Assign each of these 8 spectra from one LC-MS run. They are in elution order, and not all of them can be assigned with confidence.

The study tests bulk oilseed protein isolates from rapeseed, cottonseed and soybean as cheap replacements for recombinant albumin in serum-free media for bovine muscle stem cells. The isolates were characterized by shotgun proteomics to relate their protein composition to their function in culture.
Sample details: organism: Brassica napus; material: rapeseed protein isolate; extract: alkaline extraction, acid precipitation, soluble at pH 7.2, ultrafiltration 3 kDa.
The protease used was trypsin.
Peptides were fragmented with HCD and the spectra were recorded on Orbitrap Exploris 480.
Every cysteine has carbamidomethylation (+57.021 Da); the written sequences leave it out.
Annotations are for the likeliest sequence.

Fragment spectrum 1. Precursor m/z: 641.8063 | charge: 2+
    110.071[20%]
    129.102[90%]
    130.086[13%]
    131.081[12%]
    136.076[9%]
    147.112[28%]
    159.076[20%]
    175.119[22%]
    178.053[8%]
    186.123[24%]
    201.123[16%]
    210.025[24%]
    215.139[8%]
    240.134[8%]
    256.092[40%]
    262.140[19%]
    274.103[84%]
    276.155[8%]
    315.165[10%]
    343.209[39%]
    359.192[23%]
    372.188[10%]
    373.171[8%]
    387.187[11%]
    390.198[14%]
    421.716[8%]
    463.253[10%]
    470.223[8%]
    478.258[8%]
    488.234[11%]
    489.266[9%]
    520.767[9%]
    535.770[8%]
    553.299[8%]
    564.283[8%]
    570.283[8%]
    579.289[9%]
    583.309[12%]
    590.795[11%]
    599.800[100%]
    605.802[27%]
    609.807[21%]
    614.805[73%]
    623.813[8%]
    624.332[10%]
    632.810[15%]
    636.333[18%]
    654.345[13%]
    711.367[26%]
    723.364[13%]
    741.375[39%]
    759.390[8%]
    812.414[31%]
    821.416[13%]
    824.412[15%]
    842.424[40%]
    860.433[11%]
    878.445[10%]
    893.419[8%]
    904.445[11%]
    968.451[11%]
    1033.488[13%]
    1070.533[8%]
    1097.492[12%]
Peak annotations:
129.102,y1-H2O+
130.086,y1-NH3+
147.112,y1+
186.123,b2+
262.140,y2+
315.165,b3+
372.188,y3-H2O+
373.171,y3-NH3+
390.198,y3+
489.266,y4+
609.807,precursor-CH4SO++
636.333,y5+
821.416,y7+
893.419,b8+
904.445,y8-CH4SO+
968.451,y8+
1033.488,y9-CH4SO+
1097.492,y9+
Match: GKEM[Oxidation]GQFVQDK
Certainty: 99%
PTMs: oxidation on M4; Molecular formula: C54H87N15O19S; Matched intensity: 26%; Bonds covered: 8 of 10; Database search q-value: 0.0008; Neutral mass: 1281.598 Da

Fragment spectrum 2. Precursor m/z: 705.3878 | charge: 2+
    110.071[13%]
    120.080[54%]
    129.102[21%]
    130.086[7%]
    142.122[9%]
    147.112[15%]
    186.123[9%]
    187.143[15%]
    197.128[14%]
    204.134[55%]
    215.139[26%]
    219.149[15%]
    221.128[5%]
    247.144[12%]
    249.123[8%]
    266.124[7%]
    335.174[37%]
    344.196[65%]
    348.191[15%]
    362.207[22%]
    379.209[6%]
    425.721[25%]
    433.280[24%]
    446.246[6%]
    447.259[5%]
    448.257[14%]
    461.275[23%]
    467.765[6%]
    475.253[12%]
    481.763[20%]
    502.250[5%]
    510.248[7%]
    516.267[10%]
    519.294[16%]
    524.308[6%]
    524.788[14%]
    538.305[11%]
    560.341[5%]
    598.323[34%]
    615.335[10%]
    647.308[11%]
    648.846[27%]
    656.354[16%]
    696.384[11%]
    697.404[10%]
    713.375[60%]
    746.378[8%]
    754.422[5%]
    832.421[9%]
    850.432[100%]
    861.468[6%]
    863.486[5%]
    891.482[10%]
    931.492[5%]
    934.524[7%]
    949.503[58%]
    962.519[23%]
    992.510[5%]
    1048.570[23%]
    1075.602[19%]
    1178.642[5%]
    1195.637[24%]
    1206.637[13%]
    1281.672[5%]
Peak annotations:
110.071,immonium H
120.080,immonium F
129.102,y1-H2O+
130.086,y1-NH3+
147.112,y1+
186.123,y2-H2O+
187.143,a2+
197.128,b2-H2O+
204.134,y2+
215.139,b2+
219.149,internal FV-CO
221.128,internal TF-CO
247.144,internal FV
249.123,internal TF
266.124,internal GHA
335.174,y3+
344.196,b3-H2O+
348.191,internal TFV
362.207,b3+
379.209,internal GHAL
425.721,y8++
433.280,a4+
446.246,b8++
447.259,internal TFVV
448.257,y4+
461.275,b4+
475.253,y9++
481.763,b9++
519.294,y5+
524.788,y10++
538.305,b10++
560.341,b5+
598.323,y11++
648.846,y12++
656.354,y6+
696.384,precursor-H2O++
697.404,b6+
713.375,y7+
754.422,b7+
850.432,y8+
863.486,a8+
891.482,b8+
934.524,a9+
949.503,y9+
962.519,b9+
1048.570,y10+
1075.602,b10+
1178.642,a11+
1195.637,y11+
1206.637,b11+
Match: LTFVVHGHALMGK
Certainty: 99%
PTMs: none; Molecular formula: C65H104N18O15S; Matched intensity: 91%; Bonds covered: 12 of 12; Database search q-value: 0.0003; Neutral mass: 1408.761 Da

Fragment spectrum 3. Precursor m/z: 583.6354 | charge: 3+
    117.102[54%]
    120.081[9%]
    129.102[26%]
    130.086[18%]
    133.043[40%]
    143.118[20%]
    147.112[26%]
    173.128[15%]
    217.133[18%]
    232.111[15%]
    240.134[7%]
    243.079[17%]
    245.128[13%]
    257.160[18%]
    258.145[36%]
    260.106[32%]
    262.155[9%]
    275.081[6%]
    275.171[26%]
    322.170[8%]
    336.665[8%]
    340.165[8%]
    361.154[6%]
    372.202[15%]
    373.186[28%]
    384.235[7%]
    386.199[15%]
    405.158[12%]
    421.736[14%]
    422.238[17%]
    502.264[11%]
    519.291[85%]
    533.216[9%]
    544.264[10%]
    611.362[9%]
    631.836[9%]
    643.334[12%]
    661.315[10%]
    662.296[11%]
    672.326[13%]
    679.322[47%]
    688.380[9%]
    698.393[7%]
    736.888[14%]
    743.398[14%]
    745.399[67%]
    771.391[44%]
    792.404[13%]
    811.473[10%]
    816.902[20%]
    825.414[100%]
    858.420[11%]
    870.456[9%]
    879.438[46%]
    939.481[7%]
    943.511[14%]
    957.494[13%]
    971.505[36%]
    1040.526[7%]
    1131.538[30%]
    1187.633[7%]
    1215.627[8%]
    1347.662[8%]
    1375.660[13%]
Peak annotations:
120.081,immonium F
129.102,y1-H2O+
130.086,y1-NH3+
133.043,immonium C(cam)
147.112,y1+
217.133,internal PF-CO
232.111,a2+
245.128,internal PF
257.160,y2-H2O+
258.145,y2-NH3+
260.106,b2+
275.081,internal CN
275.171,y2+
322.170,b5++
340.165,y5++
361.154,internal SIC
373.186,internal PFQ
384.235,internal NIR
386.199,b6++
405.158,internal CPF
422.238,y3+
502.264,y4-NH3+
519.291,y4+
533.216,internal CPFQ
544.264,internal CNIR
631.836,y10++
643.334,b5+
662.296,y5-NH3+
679.322,y5+
688.380,y11++
736.888,y12-NH3++
743.398,a6+
745.399,y12++
771.391,b6+
792.404,y6+
816.902,y13-NH3++
825.414,y13++
870.456,b7+
879.438,y7+
939.481,b8-H2O+
957.494,b8+
Match: VCNIRQVSICPFQK
Certainty: 99%
PTMs: only the fixed ones; Molecular formula: C75H125N23O21S2; Matched intensity: 73%; Bonds covered: 13 of 13; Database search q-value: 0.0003; Neutral mass: 1747.884 Da

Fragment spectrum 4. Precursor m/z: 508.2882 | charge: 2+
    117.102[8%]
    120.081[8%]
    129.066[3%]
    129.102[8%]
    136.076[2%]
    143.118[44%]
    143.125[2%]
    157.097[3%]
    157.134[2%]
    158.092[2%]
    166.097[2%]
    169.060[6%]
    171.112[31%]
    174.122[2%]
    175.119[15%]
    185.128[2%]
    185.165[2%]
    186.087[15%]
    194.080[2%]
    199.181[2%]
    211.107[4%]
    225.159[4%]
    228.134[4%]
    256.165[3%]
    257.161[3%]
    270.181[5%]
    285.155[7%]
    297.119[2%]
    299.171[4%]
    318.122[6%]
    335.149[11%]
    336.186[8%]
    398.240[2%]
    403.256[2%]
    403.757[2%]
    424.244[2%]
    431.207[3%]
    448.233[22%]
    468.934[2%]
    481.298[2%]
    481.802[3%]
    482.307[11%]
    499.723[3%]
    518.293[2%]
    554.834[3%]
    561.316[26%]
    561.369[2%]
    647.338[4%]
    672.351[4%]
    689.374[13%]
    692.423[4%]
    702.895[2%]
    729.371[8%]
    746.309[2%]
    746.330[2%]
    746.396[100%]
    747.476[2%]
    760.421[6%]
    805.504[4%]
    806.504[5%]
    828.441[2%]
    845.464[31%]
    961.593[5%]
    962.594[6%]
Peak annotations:
129.102,internal VG-CO
143.118,a2+
157.097,internal VG
158.092,y1-NH3+
171.112,b2+
175.119,y1+
186.087,internal GQ
270.181,b3+
285.155,internal VGQ
299.171,internal GQI
318.122,y2-NH3+
335.149,y2+
398.240,internal LVGQ
431.207,y3-NH3+
448.233,y3+
561.316,y4+
672.351,y5-NH3+
689.374,y5+
729.371,y6-NH3+
746.396,y6+
828.441,y7-NH3+
845.464,y7+
Match: GLVGQIICR
Certainty: 99%
PTMs: only the fixed ones; Molecular formula: C43H78N14O12S; Matched intensity: 71%; Bonds covered: 7 of 8; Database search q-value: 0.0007; Protein: Nucleoside diphosphate kinase (BnaA08g00390D, A0A078HV31); Location: 16-24; Species: Brassica napus; Neutral mass: 1014.562 Da

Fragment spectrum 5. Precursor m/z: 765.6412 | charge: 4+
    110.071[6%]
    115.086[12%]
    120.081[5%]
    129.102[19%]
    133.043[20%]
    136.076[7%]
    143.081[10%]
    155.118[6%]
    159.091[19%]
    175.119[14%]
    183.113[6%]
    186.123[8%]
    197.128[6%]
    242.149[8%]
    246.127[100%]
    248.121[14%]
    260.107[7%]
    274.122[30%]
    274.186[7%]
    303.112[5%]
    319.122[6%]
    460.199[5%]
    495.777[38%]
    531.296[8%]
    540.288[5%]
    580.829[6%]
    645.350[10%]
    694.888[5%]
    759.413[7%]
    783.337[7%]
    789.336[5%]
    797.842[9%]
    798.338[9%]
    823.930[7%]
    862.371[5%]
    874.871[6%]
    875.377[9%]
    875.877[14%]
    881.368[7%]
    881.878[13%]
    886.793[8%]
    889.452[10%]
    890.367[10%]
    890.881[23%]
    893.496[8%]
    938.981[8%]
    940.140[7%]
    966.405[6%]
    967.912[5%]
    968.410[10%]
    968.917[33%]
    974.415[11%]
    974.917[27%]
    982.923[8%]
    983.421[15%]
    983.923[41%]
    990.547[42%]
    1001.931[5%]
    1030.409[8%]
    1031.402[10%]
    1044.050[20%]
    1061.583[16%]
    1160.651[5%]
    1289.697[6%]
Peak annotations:
110.071,immonium H
115.086,a2+
133.043,immonium C(cam)
143.081,b2+
159.091,immonium W
175.119,y1+
242.149,b3+
274.186,y2+
495.777,y8++
531.296,y9++
540.288,y4+
580.829,y10++
645.350,y11++
694.888,y12++
759.413,y13++
823.930,y14++
886.793,y23+++
889.452,y15++
893.496,y7+
938.981,y16++
940.140,y24+++
990.547,y8+
1044.050,y18++
1061.583,y9+
1160.651,y10+
1289.697,y11+
Match: AAVCWEAGKPLVMEEVEVAPPQKHEVR
Certainty: 99%
PTMs: only the fixed ones; Molecular formula: C135H215N37O40S2; Matched intensity: 38%; Bonds covered: 17 of 26; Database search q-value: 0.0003; Neutral mass: 3058.536 Da

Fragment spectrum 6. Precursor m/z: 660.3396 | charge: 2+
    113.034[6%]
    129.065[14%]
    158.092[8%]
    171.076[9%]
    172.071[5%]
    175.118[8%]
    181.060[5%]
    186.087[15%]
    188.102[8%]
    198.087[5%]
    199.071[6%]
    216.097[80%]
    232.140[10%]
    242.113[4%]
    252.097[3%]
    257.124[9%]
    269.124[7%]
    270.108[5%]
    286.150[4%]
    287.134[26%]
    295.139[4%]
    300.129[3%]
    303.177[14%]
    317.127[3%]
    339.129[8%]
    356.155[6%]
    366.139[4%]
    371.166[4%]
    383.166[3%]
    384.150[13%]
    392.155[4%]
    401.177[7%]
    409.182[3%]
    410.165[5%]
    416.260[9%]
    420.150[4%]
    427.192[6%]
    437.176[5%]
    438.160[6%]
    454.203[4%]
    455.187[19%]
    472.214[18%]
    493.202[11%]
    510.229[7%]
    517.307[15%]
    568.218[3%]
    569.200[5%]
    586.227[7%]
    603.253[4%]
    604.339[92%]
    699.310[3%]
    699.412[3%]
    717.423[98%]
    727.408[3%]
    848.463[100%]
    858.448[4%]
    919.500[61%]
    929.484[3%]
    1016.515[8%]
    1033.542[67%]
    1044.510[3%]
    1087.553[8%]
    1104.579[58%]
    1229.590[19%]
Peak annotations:
129.065,internal AG
158.092,y1-NH3+
175.118,y1+
186.087,internal NA
188.102,a2+
198.087,b2-H2O+
199.071,b2-NH3+
216.097,b2+
232.140,y2+
257.124,internal ANA
269.124,b3-H2O+
270.108,b3-NH3+
286.150,y3-NH3+
287.134,b3+
300.129,internal NAN
303.177,y3+
317.127,internal NAM
371.166,internal NANA
383.166,b4-H2O+
384.150,b4-NH3+
401.177,b4+
416.260,y4+
454.203,b5-H2O+
455.187,b5-NH3+
472.214,b5+
517.307,y5+
586.227,b6-NH3+
603.253,b6+
604.339,y6+
699.310,b7-NH3+
699.412,y7-H2O+
717.423,y7+
848.463,y8+
919.500,y9+
1016.515,y10-NH3+
1033.542,y10+
1087.553,y11-NH3+
1104.579,y11+
Match: TNANAMISTLAGR
Certainty: 99%
PTMs: none; Molecular formula: C53H94N18O19S; Matched intensity: 85%; Bonds covered: 11 of 12; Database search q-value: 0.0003; Neutral mass: 1318.665 Da

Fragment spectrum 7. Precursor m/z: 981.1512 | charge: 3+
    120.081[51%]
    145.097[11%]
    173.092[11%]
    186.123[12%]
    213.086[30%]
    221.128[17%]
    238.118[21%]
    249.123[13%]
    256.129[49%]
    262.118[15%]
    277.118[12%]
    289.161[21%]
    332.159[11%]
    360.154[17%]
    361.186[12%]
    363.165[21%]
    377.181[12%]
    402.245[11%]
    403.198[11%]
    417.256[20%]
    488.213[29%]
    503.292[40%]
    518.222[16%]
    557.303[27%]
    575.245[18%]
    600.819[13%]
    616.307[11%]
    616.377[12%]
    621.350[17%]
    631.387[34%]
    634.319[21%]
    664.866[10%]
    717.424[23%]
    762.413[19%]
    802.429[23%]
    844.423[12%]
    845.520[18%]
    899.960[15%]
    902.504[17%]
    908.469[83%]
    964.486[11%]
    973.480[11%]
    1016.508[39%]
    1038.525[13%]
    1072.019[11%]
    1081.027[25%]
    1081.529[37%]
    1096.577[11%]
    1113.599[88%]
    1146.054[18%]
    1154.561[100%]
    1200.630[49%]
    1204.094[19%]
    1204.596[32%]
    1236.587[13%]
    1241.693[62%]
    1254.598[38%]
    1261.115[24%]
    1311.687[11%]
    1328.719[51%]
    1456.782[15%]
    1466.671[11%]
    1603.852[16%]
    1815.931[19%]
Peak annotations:
120.081,immonium F
145.097,a2+
173.092,b2+
213.086,internal PD
221.128,internal TF-CO
249.123,internal TF
256.129,b3-H2O+
262.118,internal FN
277.118,internal FE
360.154,internal PDF
361.186,internal FNV
363.165,internal TFN
403.198,b4-H2O+
417.256,y3+
488.213,internal PDFQ
518.222,b5-NH3+
575.245,internal PDFQS
616.307,b6-H2O+
621.350,y11++
631.387,y5+
634.319,b6+
664.866,y12++
802.429,y14++
845.520,y7+
899.960,y16-NH3++
908.469,y16++
1016.508,y18++
1072.019,y19-H2O++
1081.027,y19++
1081.529,y19++ 13C
1146.054,y20-NH3++
1154.561,y20++
1204.094,y21++
1204.596,y21++ 13C
1241.693,y11+
1261.115,y22++
1328.719,y12+
1456.782,y13+
1603.852,y14+
1815.931,y16+
Match: ATTFNVFESEPDFQSPNGQTITINRK
Certainty: 99%
PTMs: none; Molecular formula: C129H197N35O44; Matched intensity: 68%; Bonds covered: 14 of 25; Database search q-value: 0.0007; Neutral mass: 2940.432 Da

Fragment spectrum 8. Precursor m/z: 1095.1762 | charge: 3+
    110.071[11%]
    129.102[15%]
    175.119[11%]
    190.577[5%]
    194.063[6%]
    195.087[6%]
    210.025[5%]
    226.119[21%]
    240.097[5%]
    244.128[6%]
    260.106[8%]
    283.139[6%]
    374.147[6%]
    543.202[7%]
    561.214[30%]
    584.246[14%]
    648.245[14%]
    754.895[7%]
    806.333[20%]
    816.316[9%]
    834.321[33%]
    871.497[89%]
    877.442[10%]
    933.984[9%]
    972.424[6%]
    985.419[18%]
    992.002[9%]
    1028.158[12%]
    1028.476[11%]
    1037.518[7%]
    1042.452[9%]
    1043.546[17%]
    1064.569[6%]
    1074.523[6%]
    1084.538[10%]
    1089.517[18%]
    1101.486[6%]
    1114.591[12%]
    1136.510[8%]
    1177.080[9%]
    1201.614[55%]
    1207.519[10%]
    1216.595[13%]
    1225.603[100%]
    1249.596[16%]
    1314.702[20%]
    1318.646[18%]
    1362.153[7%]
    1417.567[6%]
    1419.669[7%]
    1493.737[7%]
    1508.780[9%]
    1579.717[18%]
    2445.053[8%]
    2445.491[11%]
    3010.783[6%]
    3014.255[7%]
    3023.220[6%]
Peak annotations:
110.071,immonium H
175.119,y1+
195.087,internal GH
244.128,internal DK
283.139,internal PGQ
543.202,b5-H2O+
561.214,b5+
584.246,internal PGQWD
648.245,b6+
754.895,y15++
806.333,a7+
816.316,b7-H2O+
834.321,b7+
871.497,y8+
877.442,y18++
933.984,y19++
985.419,b18++
1043.546,y10+
1084.538,y21++
1114.591,y11+
1177.080,y23++
1201.614,y12+
1216.595,y24-H2O++
1225.603,y24++
1314.702,y13+
1318.646,y25++
1362.153,y26++
1417.567,b12+
1419.669,y27++
1508.780,y15+
Match: SDDKDSWPGQWDISSAGHISAGDPSLLSAQR
Certainty: 50%
Other contenders: SDDKDSWPGQWDISSAGHISAGDPSLISAQR (50%)
I/L variants: identical fragment masses.
Neutral mass: 3282.507 Da